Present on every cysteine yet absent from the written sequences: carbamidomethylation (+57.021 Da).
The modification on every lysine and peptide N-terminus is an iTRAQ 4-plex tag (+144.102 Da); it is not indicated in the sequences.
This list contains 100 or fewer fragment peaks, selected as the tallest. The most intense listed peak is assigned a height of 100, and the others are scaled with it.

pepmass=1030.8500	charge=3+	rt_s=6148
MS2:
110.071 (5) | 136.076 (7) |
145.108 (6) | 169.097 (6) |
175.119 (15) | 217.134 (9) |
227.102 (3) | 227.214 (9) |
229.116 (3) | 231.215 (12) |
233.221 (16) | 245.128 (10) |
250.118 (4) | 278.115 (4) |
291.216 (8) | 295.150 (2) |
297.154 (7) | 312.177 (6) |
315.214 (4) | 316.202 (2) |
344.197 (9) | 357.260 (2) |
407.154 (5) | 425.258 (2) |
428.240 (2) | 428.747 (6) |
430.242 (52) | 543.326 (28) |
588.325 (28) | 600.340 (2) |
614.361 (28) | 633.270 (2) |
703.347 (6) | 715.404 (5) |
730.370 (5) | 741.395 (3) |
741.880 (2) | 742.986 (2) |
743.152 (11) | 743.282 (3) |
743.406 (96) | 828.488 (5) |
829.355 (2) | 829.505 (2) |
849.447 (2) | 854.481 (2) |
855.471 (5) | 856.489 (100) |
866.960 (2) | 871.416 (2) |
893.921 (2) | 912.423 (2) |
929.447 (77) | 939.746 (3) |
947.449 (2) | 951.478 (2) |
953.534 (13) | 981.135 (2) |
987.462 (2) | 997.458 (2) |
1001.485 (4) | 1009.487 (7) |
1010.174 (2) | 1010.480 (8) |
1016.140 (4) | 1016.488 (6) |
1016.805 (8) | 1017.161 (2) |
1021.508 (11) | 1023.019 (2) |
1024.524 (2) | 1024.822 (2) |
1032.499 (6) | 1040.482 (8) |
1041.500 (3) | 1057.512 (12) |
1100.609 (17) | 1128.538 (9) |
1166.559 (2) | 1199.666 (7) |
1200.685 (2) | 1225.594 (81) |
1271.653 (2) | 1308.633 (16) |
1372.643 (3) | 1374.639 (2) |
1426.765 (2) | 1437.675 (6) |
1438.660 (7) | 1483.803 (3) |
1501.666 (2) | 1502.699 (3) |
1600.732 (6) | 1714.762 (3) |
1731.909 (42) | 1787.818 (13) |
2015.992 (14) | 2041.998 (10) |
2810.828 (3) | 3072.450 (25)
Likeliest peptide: GLDIAELPFVINYEM[Oxidation]PAQPEDYIHR, very strong, 99%
Modifications: oxidation on M15
Calculated monoisotopic mass: 3089.5290 Da
Precursor error: -0.3 ppm
Matched intensity: 69%
Bonds covered: 20 of 24
Neutral mass: 3089.528 Da
Stretches of unproven order: G1-L2, I11-Y13, P19-E20
Marked peaks: immonium H (110.071); immonium Y (136.076); whole tag (145.108); internal-PA (169.097); y1 (175.119); internal-PF-CO (217.134); internal-PE (227.102); internal-LD (229.116); internal-PF (245.128); internal-NY-CO (250.118); internal-NY (278.115); y2-NH3 (295.150); internal-PAQ (297.154); y2 (312.177); b2 (315.214); internal-PFV (344.197); internal-NYE (407.154); y3 (425.258); b3 (430.242); b4 (543.326); y4 (588.325); b5 (614.361); y5 (703.347); b6 (743.406); a7 (828.488); b7 (856.489); y7-NH3 (912.423); y7 (929.447); b8 (953.534); y16-NH3++ (987.462); y8-NH3 (1040.482); y8 (1057.512); b9 (1100.609); y9 (1128.538); b10 (1199.666); y10 (1225.594); y11-CH4SO (1308.633); y11 (1372.643); y12-CH4SO (1437.675); y12 (1501.666); y13-CH4SO (1600.732)

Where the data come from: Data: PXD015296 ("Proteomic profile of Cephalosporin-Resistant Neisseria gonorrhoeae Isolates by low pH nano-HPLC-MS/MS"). Derived from Neisseria gonorrhoeae. The peptides result from digestion with trypsin. Spectra were acquired on Q Exactive.